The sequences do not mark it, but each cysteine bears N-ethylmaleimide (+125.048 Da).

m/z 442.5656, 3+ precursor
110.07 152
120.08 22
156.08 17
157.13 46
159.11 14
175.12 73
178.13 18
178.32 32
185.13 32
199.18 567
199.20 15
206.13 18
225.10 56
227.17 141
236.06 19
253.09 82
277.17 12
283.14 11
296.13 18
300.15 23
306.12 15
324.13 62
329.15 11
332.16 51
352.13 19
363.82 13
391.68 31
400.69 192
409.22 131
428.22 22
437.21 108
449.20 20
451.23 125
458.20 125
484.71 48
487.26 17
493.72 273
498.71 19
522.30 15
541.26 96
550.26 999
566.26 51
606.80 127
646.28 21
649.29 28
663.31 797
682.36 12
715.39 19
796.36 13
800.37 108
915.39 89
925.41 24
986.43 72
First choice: LILADHPDFER
ID confidence: 99%
Close rivals: -
Elemental formula: C60H92N16O18; Precursor error: -1.9 ppm; Explained intensity: 90%; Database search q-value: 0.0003
Peak assignments: 550.26 y9++ | 663.31 y5 | 199.18 a2 | 493.72 y8++ | 400.69 y6++ | 110.07 imm H | 227.17 b2 | 606.80 y10++ | 451.23 y3 | 458.20 y7++ | 800.37 y6 | 437.21 int LADH | 541.26 y9-H2O++ | 915.39 y7 | 253.09 int DH | 175.12 y1 | 986.43 y8 | 324.13 int ADH | 225.10 int DH-CO | 566.26 y4 | 332.16 y5++ | 484.71 y8-H2O++ | 157.13 int LA-CO | 185.13 int LA | 391.68 y6-H2O++ | 300.15 int LAD | 120.08 imm F | 646.28 y5-NH3 | 449.20 y7-H2O++

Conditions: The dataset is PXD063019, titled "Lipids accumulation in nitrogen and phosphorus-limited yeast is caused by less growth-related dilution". The study covers Yarrowia lipolytica and Rhodotorula toruloides. Sample details: strain: IFO0880; material: cells; method: label-free data-dependent acquisition, Orbitrap Fusion Lumos. For digestion, trypsin was used. MS2 fragmentation method: HCD.